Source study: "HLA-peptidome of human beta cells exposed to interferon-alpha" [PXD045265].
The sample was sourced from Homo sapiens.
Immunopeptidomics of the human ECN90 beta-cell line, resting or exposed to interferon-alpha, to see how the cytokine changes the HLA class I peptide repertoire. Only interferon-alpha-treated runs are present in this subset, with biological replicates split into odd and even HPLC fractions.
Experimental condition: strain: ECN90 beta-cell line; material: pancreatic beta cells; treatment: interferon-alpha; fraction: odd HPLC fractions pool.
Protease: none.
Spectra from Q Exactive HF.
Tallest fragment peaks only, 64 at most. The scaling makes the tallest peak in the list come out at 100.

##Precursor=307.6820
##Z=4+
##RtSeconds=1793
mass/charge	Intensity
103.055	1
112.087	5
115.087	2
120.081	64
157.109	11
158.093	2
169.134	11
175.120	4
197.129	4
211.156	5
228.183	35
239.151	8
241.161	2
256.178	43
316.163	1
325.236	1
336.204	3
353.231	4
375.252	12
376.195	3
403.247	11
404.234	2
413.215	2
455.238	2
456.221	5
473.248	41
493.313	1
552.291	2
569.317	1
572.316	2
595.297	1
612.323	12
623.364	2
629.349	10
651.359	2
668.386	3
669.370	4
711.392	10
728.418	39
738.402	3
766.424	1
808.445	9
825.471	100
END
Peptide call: RVFPVRPGSGR, firm
Modified residues: none
Precursor error: -0.6 ppm
Protein match: ATP synthase mitochondrial F1 complex assembly factor 1 (ATPAF1, Q5TC12)
Species: Homo sapiens
Order not fixed by the main ion series: R1-V2, G8-G10
What each peak is: y1 (175.120); y4 (376.195); y5 (473.248); y6 (629.349); y7 (728.418); y8 (825.471); b2 (256.178); b3 (403.247); y1-H2O (157.109); y1-NH3 (158.093); y5-H2O (455.238); y5-NH3 (456.221); y6-NH3 (612.323); y7-NH3 (711.392); y8-NH3 (808.445); y8-H2O++ (404.234); b2-NH3 (239.151); a2 (228.183); a3 (375.252); internal PV-CO (169.134); internal PV (197.129); internal PVR (353.231); R-NH3 immonium (112.087); F immonium (120.081)